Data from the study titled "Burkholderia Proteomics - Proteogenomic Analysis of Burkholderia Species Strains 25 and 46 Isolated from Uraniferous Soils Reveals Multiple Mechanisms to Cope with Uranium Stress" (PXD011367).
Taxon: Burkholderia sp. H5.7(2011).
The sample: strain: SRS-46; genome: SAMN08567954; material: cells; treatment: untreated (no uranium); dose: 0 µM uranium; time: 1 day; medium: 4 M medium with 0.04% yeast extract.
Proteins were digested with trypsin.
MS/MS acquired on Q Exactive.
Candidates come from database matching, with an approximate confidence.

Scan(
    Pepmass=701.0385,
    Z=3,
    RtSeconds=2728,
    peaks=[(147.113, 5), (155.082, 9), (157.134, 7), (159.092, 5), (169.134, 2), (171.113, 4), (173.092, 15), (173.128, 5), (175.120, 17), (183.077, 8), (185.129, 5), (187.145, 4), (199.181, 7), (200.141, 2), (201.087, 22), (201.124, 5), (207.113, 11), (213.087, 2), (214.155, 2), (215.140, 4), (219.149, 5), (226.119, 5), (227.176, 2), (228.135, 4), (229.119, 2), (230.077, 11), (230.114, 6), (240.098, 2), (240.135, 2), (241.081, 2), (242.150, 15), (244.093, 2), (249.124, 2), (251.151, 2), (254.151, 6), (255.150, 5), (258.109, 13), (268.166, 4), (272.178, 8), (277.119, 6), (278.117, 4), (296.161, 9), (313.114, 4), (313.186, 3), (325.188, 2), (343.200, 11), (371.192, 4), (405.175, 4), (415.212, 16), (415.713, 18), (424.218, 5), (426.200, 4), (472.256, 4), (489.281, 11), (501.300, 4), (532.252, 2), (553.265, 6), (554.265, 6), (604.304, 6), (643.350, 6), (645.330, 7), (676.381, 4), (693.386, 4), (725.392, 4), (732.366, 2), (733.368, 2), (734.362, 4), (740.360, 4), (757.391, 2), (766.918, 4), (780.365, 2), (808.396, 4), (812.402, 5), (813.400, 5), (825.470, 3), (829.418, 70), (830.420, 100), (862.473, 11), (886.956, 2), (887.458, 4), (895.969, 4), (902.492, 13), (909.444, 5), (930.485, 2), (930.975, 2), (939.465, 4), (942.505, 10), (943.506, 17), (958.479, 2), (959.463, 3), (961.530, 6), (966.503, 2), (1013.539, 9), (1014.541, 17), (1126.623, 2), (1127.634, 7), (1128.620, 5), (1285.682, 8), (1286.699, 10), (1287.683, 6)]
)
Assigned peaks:
173.092 a2
175.120 y1
183.077 b2-H2O
201.087 b2
296.161 b3-H2O
313.186 int. ALQ
343.200 int. GTLA
371.192 int. LQE
405.175 int. QEF
415.212 y7++
424.218 b4-H2O
472.256 y4-NH3
489.281 y4
553.265 b5-H2O
604.304 y5
732.366 y6
829.418 y7
942.505 y8
1013.539 y9
1126.623 y10
ID: EALQEFVGTLAIPQDAKDR, probability 99%
Modifications: none
Elemental formula: C92H149N25O31
Error: +4.1 ppm
Explained intensity: 31%
Bond coverage: 9 of 18
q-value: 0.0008
From protein: Adenylosuccinate lyase (purB, A0AAE8NIZ5)
Protein positions: 440-458
Order taken from the database: E1-A2, L3-T9, A16-D18